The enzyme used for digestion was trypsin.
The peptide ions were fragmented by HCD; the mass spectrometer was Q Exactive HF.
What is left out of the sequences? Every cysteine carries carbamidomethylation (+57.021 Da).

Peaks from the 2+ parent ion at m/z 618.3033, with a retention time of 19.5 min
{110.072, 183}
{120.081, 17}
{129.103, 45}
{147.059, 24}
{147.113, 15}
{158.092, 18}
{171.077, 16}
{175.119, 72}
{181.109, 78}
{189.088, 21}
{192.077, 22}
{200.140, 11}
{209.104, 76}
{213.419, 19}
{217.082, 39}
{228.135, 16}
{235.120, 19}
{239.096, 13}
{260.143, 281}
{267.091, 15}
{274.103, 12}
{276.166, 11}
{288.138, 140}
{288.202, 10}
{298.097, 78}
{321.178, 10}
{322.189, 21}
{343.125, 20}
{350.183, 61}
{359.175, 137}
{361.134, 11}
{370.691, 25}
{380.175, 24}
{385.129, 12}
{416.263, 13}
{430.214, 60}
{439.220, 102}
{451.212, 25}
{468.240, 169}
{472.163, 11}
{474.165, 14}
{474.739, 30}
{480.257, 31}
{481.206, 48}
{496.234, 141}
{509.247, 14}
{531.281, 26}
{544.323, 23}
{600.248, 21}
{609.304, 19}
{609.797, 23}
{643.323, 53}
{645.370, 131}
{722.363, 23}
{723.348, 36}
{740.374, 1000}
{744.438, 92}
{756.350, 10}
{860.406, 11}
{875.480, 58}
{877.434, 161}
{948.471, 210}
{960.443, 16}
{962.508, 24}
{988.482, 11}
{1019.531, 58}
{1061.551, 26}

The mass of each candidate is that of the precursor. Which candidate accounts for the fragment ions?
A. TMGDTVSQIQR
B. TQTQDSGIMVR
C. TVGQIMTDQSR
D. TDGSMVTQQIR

D, peptide TDGSMVTQQIR. Matching the b and y ions to the spectrum gives 3 for A, 1 for B, 1 for C and 12 for D.

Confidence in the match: confident
Fragment assignments: y1-NH3 = 158.092 | y1 = 175.119 | a2 = 189.088 | b2 = 217.082 | b3 = 274.103 | y2 = 288.202 | b4-H2O = 343.125 | b4 = 361.134 | y3 = 416.263 | b5-H2O = 474.165 | y4 = 544.323 | parent-H2O++ = 609.304 | parent-NH3++ = 609.797 | y5 = 645.370 | y6 = 744.438 | y7 = 875.480 | y8 = 962.508 | y9 = 1019.531